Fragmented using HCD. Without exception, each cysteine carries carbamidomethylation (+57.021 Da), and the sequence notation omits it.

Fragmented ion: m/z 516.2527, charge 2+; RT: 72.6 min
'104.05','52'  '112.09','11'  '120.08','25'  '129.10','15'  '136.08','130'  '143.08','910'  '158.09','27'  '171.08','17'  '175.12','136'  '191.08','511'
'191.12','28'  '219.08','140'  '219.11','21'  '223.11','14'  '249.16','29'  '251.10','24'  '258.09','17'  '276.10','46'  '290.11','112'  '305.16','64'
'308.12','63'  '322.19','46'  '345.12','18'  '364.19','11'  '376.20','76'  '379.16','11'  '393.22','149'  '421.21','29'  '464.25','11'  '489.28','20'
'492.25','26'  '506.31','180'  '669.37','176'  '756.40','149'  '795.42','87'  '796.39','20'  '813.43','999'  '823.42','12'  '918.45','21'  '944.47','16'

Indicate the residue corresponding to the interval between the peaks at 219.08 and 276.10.
The difference is 57.02, which corresponds to glycine (G), residue mass 57.02.

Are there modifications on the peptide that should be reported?
Nope.

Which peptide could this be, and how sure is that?
SMGSYIAFR [confident, 99%]

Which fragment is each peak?
175.12 y1
322.19 y2
393.22 y3
506.31 y4
669.37 y5
756.40 y6
813.43 y7
944.47 y8
219.08 b2
276.10 b3
158.09 y1-NH3
305.16 y2-NH3
376.20 y3-NH3
489.28 y4-NH3
795.42 y7-H2O
258.09 b3-H2O
345.12 b4-H2O
191.08 a2
191.12 internal AF-CO
219.11 internal AF
223.11 internal SY-CO
251.10 internal SY
290.11 internal GSY-H2O
308.12 internal GSY
364.19 internal SYI
421.21 internal GSYI
104.05 imm. M
112.09 imm. R-NH3
120.08 imm. F
136.08 imm. Y

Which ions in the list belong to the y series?
y1, y2, y3, y4, y5, y6, y7 and y8.

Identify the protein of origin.
S-acyl fatty acid synthase thioesterase, medium chain (OLAH, Q9NV23), residues 101 to 109.

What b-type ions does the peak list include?
b2 and b3.